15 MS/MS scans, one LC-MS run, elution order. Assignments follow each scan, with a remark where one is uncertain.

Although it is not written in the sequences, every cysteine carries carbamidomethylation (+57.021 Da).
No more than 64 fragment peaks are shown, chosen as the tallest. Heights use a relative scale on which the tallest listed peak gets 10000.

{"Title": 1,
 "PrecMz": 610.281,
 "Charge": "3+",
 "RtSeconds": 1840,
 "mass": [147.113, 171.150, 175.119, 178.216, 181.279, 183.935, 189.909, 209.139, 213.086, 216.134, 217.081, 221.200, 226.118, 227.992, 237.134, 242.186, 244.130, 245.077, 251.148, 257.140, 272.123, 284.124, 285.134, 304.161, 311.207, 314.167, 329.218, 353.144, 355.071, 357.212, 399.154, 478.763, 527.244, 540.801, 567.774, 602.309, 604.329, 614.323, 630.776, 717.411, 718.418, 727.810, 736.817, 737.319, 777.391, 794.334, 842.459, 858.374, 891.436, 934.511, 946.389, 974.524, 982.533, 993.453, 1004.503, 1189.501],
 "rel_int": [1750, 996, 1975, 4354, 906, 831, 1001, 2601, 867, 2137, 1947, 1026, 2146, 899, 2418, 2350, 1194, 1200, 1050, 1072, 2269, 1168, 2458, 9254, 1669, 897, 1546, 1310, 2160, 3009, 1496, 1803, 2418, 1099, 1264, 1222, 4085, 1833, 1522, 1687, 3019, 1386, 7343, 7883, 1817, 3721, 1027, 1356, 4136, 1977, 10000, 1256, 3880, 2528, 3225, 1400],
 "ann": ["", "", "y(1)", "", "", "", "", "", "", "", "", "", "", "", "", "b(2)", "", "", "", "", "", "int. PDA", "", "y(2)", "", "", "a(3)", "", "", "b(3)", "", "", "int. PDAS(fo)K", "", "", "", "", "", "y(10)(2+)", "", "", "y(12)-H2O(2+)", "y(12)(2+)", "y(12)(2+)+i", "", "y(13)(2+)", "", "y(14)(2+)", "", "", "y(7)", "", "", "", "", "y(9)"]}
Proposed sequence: IKDPDAS(fo)KPEDWDER
Conf.: strong, 90%
Competing matches: none
Chemical formula: C78H117N21O30
Share of listed intensity explained: 42%
Backbone bonds with an ion: 8 of 14
Residues the ladder does not order: P4-D5, S7-K8, P9-D13

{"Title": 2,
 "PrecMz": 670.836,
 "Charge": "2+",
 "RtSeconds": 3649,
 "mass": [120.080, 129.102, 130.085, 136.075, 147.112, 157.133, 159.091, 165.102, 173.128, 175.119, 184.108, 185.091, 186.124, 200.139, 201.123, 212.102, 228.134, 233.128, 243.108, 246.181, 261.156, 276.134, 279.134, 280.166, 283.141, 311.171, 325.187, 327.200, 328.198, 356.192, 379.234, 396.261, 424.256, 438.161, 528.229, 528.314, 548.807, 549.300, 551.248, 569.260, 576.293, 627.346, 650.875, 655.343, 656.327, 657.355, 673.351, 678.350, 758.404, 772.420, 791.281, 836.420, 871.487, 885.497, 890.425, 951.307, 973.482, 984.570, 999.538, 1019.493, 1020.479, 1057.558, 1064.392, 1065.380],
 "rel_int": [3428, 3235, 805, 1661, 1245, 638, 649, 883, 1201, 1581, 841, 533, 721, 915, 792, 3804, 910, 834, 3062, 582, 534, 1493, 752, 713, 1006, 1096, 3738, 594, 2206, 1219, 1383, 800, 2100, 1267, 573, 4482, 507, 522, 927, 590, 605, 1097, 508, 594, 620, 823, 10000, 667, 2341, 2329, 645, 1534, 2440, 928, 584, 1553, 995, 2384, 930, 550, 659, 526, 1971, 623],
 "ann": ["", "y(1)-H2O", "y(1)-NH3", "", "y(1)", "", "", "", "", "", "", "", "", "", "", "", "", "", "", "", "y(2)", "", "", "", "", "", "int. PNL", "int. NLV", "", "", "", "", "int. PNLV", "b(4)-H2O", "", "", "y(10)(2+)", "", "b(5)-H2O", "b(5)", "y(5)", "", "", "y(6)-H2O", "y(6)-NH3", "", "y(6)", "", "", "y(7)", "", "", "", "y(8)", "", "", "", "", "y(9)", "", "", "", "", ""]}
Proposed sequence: EDPNLVPSIS(fo)NK
Conf.: weak, 45%
Competing matches: EDPNLVPS(fo)ISNK, weak, 45%
Too few site-determining ions to place the modification firmly.

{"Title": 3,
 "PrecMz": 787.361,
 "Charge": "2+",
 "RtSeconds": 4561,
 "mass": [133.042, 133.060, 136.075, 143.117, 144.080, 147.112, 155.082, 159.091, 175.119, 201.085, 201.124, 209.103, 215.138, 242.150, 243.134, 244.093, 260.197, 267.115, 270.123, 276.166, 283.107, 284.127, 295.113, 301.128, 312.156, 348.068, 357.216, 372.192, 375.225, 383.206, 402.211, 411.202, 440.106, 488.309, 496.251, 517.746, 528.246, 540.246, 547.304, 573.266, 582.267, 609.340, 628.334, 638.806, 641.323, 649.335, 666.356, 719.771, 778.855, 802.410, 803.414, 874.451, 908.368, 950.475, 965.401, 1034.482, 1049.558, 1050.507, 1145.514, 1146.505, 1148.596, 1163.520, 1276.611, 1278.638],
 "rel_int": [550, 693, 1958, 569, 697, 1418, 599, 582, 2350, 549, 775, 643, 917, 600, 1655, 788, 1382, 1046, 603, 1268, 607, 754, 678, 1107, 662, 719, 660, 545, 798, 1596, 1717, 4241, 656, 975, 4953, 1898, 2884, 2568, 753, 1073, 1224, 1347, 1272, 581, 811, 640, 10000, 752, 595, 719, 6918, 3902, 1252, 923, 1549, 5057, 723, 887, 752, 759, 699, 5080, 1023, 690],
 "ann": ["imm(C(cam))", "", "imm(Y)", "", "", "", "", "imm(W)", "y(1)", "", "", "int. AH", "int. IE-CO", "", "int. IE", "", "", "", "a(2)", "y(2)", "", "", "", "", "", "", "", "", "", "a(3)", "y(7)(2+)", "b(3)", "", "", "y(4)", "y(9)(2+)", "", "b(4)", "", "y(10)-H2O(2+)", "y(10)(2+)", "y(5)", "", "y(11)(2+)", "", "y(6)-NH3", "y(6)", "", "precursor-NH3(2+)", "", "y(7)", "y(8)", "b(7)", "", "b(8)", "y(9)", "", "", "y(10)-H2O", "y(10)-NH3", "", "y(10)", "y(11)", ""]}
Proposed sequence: (pyro)-EWIECAHGIGYTR
Conf.: moderate, 75%
Competing matches: anything else, very weak, 25%

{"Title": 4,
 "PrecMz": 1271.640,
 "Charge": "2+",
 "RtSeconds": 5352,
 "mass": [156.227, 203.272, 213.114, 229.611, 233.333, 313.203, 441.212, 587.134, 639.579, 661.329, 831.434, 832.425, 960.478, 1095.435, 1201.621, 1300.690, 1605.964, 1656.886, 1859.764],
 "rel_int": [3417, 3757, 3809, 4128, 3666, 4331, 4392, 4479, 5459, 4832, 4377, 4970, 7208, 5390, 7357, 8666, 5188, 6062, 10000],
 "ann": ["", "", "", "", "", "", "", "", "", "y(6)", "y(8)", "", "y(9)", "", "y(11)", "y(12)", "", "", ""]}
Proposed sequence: MELQQQQQQVVQLEGLENATAR at M+1
Conf.: weak, 60%
Competing matches: anything else, weak, 40%

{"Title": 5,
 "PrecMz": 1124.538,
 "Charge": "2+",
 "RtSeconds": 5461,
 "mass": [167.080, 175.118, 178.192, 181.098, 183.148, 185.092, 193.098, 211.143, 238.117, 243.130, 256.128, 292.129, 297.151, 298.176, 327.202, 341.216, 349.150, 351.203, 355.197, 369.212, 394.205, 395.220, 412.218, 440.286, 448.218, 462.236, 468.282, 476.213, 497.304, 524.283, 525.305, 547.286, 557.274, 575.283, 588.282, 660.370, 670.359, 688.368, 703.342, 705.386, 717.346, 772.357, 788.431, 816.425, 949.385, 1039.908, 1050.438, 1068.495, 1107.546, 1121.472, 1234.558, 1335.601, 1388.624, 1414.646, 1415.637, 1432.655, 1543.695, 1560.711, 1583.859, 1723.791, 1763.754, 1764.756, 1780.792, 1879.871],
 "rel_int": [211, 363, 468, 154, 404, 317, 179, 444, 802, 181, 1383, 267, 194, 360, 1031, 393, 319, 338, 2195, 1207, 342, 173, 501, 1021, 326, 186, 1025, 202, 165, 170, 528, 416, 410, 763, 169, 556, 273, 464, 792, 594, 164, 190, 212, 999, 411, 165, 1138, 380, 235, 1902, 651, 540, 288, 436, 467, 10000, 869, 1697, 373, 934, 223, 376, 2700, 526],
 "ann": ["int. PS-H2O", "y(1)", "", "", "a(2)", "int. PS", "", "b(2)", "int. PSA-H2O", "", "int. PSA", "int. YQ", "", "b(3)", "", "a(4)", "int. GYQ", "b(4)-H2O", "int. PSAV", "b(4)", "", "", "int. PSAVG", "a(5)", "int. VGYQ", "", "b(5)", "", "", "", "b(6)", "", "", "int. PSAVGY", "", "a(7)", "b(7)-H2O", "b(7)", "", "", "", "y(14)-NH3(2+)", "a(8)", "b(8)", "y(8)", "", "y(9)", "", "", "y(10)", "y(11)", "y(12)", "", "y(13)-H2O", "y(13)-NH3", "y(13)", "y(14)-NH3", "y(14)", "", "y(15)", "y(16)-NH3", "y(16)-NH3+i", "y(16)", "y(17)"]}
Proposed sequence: IPSAVGYQPTLATD(-h2o)MGTMQER
Conf.: weak, 55%
Competing matches: IPSAVGYQPTLATDMGT(-h2o)MQER, very weak, 20%; IPSAVGYQPTLATDMGTMQE(-h2o)R, very weak, 5%; anything else, very weak, 20%
Too few site-determining ions to place the modification firmly.

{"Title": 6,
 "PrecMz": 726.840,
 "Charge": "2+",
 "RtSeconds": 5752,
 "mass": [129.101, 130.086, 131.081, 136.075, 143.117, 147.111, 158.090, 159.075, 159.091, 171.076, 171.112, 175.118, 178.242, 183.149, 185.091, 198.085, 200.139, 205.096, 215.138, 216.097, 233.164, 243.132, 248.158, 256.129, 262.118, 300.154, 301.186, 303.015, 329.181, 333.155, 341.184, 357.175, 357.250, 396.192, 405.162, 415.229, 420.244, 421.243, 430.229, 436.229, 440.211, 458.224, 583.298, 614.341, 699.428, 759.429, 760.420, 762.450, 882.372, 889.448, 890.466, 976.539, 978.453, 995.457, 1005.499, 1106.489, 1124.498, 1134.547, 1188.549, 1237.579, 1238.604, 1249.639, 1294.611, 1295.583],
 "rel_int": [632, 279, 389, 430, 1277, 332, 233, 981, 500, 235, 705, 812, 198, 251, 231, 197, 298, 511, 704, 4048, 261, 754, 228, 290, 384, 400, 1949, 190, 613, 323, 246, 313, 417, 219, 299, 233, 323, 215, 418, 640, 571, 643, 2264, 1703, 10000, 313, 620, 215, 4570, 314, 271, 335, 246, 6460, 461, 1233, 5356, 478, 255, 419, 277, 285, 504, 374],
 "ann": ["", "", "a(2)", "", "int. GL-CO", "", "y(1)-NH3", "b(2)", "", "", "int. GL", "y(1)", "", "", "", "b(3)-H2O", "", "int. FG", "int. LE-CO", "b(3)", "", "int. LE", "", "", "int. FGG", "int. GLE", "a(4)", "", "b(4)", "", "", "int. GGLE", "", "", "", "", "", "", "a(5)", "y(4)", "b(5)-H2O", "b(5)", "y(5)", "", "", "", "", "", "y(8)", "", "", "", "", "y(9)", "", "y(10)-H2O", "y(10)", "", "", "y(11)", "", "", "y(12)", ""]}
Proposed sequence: TGGLEIDSD(-h2o)FGGFR
Conf.: weak, 40%
Competing matches: TGGLEID(-h2o)SDFGGFR, very weak, 35%; TGGLEIDS(-h2o)DFGGFR, very weak, 10%
Too few site-determining ions to place the modification firmly.

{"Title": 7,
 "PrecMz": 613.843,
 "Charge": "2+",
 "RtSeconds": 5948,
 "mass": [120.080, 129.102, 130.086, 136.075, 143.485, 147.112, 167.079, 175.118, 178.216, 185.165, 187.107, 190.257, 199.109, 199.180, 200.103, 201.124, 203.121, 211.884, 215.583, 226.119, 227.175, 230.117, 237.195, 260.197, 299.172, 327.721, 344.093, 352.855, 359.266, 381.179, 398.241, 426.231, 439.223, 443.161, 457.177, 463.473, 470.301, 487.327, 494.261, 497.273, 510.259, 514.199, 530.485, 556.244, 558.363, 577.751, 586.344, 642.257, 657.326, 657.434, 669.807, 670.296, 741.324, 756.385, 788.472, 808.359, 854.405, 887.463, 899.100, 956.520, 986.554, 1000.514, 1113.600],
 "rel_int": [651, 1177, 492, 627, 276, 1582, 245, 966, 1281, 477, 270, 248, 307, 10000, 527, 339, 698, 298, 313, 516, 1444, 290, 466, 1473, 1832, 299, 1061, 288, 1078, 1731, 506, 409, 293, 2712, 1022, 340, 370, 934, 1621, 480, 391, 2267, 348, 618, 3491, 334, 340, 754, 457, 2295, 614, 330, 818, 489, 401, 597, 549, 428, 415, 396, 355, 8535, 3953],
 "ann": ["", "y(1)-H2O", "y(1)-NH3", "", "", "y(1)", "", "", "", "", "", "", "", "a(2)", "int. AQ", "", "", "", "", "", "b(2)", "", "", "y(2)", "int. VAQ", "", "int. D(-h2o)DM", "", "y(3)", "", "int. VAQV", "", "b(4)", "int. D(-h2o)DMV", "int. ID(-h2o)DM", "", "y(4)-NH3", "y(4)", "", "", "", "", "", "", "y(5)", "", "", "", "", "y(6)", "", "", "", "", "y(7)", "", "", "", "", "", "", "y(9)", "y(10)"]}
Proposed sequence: LID(-h2o)DMVAQVLK
Conf.: weak, 45%
Competing matches: LIDD(-h2o)MVAQVLK, weak, 45%
Too few site-determining ions to place the modification firmly.

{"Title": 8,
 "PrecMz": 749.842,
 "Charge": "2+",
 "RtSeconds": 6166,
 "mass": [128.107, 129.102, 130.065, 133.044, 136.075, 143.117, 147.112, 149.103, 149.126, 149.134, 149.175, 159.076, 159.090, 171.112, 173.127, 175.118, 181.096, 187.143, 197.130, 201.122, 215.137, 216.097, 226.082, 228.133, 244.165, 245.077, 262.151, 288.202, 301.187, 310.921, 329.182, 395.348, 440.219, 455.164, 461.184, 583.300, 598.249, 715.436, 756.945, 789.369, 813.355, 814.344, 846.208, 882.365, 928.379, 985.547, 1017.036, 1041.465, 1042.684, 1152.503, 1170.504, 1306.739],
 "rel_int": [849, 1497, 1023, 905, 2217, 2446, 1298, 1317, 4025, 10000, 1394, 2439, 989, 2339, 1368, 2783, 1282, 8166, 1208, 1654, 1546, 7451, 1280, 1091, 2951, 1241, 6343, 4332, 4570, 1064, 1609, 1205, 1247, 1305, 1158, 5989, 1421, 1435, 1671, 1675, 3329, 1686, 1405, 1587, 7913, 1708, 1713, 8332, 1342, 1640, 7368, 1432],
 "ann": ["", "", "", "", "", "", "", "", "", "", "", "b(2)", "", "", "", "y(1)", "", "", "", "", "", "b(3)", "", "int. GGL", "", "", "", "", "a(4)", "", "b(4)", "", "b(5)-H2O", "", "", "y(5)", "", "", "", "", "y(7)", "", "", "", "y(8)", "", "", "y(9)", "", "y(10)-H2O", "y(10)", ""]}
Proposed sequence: TGGLEIDS(fo)DFGGFR
Conf.: strong, 90%
Competing matches: none
Chemical formula: C65H95N17O24
Share of listed intensity explained: 40%
Backbone bonds with an ion: 8 of 13
Residues the ladder does not order: T1-G2, S8-D9, F10-F13

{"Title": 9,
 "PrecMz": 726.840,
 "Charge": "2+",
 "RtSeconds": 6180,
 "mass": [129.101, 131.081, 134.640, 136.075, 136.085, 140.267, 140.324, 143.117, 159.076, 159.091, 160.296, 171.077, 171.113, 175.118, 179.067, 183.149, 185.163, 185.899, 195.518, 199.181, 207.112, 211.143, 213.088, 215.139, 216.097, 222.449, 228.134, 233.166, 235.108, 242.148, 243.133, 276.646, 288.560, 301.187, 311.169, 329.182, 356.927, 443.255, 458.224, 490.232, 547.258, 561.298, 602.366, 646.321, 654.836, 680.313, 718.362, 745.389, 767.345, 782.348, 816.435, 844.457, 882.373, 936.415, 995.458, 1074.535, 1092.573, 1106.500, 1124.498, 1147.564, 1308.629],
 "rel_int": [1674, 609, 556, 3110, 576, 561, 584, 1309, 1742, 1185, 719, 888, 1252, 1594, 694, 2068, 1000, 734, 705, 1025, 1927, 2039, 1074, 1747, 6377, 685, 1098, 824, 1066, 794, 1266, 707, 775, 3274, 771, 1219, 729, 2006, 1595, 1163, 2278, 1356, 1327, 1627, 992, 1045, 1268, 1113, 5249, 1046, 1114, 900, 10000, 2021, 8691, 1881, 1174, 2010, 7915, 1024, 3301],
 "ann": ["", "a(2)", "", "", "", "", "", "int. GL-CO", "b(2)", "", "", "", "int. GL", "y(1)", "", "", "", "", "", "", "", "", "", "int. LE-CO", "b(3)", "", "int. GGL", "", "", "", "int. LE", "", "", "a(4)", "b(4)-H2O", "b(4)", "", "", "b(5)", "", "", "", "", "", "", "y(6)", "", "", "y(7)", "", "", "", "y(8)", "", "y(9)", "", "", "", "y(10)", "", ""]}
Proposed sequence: TGGLEIDSD(-h2o)FGGFR
Conf.: moderate, 80%
Competing matches: anything else, very weak, 20%

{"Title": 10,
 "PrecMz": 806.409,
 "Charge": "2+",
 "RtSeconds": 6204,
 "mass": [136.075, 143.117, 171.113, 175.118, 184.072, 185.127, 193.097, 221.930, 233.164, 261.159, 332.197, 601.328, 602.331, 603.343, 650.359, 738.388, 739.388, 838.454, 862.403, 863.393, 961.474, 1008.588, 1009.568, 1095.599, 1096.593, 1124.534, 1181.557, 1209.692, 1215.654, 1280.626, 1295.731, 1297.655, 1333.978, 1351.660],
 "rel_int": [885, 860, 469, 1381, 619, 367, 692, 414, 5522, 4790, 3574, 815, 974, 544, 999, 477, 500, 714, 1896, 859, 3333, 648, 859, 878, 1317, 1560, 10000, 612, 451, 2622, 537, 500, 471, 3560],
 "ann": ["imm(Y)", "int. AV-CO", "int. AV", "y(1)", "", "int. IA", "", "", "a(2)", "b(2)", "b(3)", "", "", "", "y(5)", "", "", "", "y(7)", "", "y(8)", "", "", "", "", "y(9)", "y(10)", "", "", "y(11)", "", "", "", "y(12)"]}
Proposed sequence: FIAVGYVD(-h2o)DTQFVR
Conf.: weak, 45%
Competing matches: FIAVGYVDD(-h2o)TQFVR, weak, 45%
Too few site-determining ions to place the modification firmly.

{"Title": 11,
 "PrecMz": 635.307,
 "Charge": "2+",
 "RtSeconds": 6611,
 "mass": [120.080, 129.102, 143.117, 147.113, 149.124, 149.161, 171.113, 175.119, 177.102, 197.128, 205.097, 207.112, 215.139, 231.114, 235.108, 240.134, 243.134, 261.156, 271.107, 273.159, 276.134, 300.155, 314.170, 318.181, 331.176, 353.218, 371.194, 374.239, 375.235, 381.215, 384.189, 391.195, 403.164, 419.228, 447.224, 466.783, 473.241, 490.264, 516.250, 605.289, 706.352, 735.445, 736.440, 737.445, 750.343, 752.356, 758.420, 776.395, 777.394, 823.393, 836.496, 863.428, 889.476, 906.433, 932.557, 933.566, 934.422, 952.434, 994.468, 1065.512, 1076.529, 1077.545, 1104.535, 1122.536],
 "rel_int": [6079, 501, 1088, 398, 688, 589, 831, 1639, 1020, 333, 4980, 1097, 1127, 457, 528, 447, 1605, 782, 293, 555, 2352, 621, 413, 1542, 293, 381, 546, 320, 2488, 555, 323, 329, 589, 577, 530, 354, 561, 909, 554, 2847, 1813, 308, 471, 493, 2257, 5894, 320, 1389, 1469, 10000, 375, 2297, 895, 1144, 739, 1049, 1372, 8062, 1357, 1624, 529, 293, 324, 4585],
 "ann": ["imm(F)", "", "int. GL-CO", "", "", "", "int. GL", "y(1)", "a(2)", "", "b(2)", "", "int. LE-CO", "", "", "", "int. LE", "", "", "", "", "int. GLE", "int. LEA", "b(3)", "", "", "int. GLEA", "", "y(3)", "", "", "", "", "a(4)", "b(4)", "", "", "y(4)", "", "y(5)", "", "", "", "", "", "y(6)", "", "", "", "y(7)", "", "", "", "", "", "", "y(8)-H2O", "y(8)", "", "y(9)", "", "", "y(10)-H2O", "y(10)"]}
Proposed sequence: FGLEAFS(fo)DSLR
Conf.: strong, 90%
Competing matches: none
Chemical formula: C57H84N14O19
Share of listed intensity explained: 67%
Backbone bonds with an ion: 9 of 10
Residues the ladder does not order: S9-L10

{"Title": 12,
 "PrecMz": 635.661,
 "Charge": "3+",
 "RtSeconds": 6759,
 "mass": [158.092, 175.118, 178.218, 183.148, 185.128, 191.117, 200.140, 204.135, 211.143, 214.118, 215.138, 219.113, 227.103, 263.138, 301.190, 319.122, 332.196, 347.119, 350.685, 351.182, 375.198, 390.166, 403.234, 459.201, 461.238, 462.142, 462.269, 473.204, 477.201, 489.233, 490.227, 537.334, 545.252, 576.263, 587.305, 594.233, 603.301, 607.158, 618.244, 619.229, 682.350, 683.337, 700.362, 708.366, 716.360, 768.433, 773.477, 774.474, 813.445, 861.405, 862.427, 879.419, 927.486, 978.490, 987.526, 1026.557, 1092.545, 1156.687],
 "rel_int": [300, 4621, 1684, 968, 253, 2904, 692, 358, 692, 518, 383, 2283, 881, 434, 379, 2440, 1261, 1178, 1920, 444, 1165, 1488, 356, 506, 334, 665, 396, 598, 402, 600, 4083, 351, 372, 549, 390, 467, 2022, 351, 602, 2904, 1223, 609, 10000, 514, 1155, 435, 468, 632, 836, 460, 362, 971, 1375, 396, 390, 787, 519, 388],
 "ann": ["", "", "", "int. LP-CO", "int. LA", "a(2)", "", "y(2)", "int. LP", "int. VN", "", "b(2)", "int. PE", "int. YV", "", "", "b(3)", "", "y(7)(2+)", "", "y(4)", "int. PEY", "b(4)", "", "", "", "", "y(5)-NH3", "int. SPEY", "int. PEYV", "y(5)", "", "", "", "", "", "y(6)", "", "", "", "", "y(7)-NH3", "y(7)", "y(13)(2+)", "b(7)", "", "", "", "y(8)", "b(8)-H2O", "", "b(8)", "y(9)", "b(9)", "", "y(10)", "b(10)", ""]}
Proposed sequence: AFLASPEYVNLPIN(deam)GNGK
Conf.: strong, 95%
Competing matches: none
Chemical formula: C87H133N21O27
Share of listed intensity explained: 63%
Backbone bonds with an ion: 13 of 17
Residues the ladder does not order: A1-F2, P6-E7, G15-N16, G17-K18

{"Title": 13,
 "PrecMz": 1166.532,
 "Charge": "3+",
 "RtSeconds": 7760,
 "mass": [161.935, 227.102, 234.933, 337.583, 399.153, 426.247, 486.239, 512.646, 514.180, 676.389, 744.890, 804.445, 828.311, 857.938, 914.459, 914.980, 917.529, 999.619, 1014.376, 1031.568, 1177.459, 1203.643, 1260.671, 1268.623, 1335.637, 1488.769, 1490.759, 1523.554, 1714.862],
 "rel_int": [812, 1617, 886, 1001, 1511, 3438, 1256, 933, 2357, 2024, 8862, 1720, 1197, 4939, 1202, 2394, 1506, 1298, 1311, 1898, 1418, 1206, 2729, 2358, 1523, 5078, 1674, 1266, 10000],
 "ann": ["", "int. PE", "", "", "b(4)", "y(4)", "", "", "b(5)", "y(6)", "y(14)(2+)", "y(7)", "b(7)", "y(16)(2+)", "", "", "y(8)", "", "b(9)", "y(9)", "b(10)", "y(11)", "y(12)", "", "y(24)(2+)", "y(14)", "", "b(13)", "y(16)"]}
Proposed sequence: VDSD(-h2o)DQWGEYSCVFLPEPMGTANIQLHGPPR
Conf.: very weak, 30%
Competing matches: VD(-h2o)SDDQWGEYSCVFLPEPMGTANIQLHGPPR, very weak, 25%; VDSDD(-h2o)QWGEYSCVFLPEPMGTANIQLHGPPR, very weak, 25%; VDS(-h2o)DDQWGEYSCVFLPEPMGTANIQLHGPPR, very weak, 10%
Too few site-determining ions to place the modification firmly.

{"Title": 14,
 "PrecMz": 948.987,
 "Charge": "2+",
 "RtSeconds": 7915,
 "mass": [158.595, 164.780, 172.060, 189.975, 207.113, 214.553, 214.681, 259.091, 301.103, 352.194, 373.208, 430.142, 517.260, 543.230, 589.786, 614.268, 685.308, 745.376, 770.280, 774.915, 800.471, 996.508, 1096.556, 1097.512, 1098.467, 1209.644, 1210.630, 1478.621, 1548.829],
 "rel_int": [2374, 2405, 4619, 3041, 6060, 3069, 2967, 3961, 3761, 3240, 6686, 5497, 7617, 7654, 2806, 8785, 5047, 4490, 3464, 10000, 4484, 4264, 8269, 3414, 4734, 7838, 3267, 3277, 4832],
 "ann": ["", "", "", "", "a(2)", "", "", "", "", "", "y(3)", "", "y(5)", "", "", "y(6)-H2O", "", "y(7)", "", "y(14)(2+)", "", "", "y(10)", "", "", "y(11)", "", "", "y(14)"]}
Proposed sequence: SFNPELLTHILDGSPEK
Conf.: strong, 90%
Competing matches: none
Chemical formula: C85H133N21O28
Share of listed intensity explained: 46%
Backbone bonds with an ion: 6 of 16
Residues the ladder does not order: S1-N3, P4-L6, T8-I10, L11-D12, G13-S14, P15-K17

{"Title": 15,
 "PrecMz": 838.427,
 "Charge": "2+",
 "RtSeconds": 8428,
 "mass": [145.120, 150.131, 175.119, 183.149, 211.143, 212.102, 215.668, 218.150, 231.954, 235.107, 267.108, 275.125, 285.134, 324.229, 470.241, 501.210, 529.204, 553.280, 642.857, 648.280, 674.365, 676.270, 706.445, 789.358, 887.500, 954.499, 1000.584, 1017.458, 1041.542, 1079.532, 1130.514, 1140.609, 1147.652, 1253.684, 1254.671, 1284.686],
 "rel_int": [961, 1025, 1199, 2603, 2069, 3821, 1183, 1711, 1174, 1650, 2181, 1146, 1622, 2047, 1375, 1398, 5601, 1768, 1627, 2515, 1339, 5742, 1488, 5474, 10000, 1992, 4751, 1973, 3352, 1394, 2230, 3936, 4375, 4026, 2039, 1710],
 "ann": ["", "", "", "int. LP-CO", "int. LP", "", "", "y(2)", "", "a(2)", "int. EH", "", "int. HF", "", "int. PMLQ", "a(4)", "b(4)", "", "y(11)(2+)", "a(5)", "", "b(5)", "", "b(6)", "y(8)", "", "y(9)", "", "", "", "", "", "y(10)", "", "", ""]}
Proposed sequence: DFEHFLPMLQTVAK
Conf.: very strong, 99%
Competing matches: none
Chemical formula: C78H118N18O21S
Share of listed intensity explained: 58%
Backbone bonds with an ion: 5 of 13
Residues the ladder does not order: D1-E3, P7-V12, A13-K14

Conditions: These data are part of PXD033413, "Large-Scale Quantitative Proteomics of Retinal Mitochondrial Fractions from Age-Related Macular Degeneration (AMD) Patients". Sample species: Homo sapiens. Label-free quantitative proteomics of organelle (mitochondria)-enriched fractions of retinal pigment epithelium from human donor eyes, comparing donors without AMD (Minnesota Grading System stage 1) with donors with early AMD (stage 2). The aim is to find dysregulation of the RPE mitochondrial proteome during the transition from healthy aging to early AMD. Recorded for this sample: material: retinal pigment epithelium, organelle-enriched fraction; clinical group: no AMD (Minnesota Grading System stage 1). Proteolytic enzyme: trypsin. For these measurements the instrument was Orbitrap Fusion Lumos.